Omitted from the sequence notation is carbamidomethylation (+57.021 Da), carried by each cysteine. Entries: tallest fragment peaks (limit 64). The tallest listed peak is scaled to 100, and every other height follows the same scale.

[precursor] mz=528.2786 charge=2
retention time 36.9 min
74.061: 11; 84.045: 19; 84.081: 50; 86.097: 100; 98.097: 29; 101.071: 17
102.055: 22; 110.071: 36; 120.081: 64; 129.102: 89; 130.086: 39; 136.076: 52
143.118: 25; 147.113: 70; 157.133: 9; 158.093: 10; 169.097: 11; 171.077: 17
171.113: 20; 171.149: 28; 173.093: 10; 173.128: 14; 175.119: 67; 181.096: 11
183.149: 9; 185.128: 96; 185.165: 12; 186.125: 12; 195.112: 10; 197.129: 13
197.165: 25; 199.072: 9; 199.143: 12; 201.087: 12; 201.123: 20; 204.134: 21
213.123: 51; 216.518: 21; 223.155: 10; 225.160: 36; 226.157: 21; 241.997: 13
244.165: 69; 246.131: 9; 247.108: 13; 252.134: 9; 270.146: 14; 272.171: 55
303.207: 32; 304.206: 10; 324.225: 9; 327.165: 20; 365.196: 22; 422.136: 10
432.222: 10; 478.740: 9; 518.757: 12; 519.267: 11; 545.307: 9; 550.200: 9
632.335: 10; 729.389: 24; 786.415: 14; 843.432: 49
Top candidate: [+26.0157]-VSGGPSLEQR
Conf.: 80%
Observed mass: 1054.543 Da
Explained peaks:
86.10 → immonium L/I
185.13 → a2
175.12 → y1
213.12 → b2
843.43 → y8
98.10 → a1
729.39 → y6
365.20 → y6^2
102.06 → immonium E
327.17 → b4
84.05 → immonium E-H2O
101.07 → immonium Q
786.42 → y7
270.15 → b3
519.27 → parent-H2O^2
158.09 → y1-NH3
632.34 → y5
195.11 → b2-H2O
432.22 → y3
252.13 → b3-H2O
545.31 → y4

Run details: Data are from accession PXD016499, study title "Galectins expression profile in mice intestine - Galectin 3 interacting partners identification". The specimen is from Mus musculus. Sample details: strain: C57BL/6; material: jejunum enterocytes. Cleavage enzyme: trypsin. Ions fragmented via HCD.